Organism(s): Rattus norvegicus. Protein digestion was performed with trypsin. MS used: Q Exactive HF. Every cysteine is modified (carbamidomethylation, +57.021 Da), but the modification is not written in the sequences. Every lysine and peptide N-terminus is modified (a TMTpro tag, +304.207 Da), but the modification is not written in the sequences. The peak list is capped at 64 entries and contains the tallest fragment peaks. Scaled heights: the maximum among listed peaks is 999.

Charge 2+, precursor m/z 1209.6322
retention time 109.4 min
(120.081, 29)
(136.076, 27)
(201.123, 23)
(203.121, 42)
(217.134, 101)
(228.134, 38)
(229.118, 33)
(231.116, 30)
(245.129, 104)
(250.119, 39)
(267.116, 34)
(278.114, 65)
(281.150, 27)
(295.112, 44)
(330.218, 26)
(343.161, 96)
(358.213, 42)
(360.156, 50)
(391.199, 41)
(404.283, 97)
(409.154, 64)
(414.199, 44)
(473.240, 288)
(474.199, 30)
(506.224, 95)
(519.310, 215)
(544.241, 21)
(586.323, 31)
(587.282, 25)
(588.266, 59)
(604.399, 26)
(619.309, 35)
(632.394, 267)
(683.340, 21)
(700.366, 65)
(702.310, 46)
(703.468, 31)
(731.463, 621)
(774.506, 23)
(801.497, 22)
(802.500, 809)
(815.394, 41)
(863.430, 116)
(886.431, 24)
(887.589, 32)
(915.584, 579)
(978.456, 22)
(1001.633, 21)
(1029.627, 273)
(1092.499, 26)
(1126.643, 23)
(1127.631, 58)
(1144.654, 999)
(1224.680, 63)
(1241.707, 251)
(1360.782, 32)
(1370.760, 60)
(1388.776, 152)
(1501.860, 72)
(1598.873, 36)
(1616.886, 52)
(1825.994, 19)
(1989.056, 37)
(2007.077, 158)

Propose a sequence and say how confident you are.
VDIVAINDPFIDLNYMVY (very high)

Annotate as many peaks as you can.
- y2 +VY, 281.15
- b1 +V, 404.28
- b2 +D, 519.31
- b3 +I, 632.39
- b4 +V, 731.46
- b5 +A, 802.50
- b6 +I, 915.58
- b7 +N, 1029.63
- b8 +D, 1144.65
- b9 +P, 1241.71
- b10 +F, 1388.78
- b11 +I, 1501.86
- b12 +D, 1616.89
- b15 +LNY, 2007.08
- b8-18, 1126.64
- b8-17, 1127.63
- b9-17, 1224.68
- b10-18, 1370.76
- b12-18, 1598.87
- b14-18, 1825.99
- b15-18, 1989.06
- a3, 604.40
- a4, 703.47
- a5, 774.51
- a6, 887.59
- a7, 1001.63
- a10, 1360.78
- internal DI-28, 201.12
- internal MV-28, 203.12
- internal PF-28, 217.13
- internal IN, 228.13
- internal DI, 229.12
- internal MV, 231.12
- internal PF, 245.13
- internal NY-28, 250.12
- internal YM-28, 267.12
- internal NY, 278.11
- internal YM, 295.11
- internal IND, 343.16
- internal PFI, 358.21
- internal DPF, 360.16
- internal LNY, 391.20
- internal NYM, 409.15
- internal AIND, 414.20
- internal DPFI, 473.24
- internal NDPF, 474.20
- internal DLNY, 506.22
- internal PFIDL, 586.32
- internal PFIDLN, 700.37
- imm(F), 120.08
- imm(Y), 136.08